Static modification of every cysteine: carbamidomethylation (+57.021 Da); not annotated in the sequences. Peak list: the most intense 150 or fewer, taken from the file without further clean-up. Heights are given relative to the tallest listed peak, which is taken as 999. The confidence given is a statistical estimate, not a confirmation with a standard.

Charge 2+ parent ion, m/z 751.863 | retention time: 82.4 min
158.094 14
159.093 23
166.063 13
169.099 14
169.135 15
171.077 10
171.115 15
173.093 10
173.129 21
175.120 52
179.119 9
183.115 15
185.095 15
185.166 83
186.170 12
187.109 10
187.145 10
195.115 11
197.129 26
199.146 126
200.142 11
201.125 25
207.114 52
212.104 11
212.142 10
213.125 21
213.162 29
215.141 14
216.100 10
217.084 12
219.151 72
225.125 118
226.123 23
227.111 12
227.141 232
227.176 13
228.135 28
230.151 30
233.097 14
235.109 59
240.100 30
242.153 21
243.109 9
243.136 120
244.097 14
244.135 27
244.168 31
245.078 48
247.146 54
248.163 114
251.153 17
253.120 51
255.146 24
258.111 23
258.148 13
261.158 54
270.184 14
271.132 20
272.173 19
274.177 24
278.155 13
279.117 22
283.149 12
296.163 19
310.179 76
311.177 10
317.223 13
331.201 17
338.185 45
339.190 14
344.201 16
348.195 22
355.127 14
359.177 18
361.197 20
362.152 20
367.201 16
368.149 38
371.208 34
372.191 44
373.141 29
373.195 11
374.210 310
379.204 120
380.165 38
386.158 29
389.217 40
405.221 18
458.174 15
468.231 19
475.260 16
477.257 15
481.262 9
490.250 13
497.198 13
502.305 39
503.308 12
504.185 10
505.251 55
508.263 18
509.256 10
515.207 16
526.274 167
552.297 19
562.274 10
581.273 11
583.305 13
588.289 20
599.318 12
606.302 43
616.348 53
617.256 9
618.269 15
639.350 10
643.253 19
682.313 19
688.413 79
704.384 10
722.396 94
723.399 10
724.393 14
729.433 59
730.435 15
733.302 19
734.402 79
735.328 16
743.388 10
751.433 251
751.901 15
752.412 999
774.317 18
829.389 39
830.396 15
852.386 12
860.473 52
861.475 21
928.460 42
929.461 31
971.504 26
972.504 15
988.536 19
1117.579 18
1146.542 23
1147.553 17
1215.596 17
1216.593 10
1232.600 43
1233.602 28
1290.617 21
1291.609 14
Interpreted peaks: 261.158 [y2 +NK], 389.217 [y3 +Q], 502.305 [y4 +I], 616.348 [y5 +N], 729.433 [y6 +L], 860.473 [y7 +M], 988.536 [y8 +Q], 1117.579 [y9 +E], 1232.600 [y10 +D], 271.132 [b2 +[Acetyl]-EV], 386.158 [b3 +D], 515.207 [b4 +E], 244.135 [y2-NH3], 371.208 [y3-H2O], 372.191 [y3-NH3], 599.318 [y5-NH3], 971.504 [y8-NH3], 253.120 [b2-H2O], 368.149 [b3-H2O], 497.198 [b4-H2O], 243.136 [a2], 373.195 [y3-NH3 iso1], 503.308 [y4 iso1], 730.435 [y6 iso1], 861.475 [y7 iso1], 972.504 [y8-NH3 iso1], 1233.602 [y10 iso1]
Call: [Acetyl]-EVDEQMLNIQNK, 0.65
Precursor neutral mass: 1501.711 Da

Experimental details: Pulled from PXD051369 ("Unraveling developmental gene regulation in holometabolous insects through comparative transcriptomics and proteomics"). The sample originates from Bombyx mori. Recorded for this sample: material: whole animal; time: egg, freshly laid (white); stage: egg. The protease used was trypsin. Spectra from Orbitrap Exploris 480, fragmentation method HCD.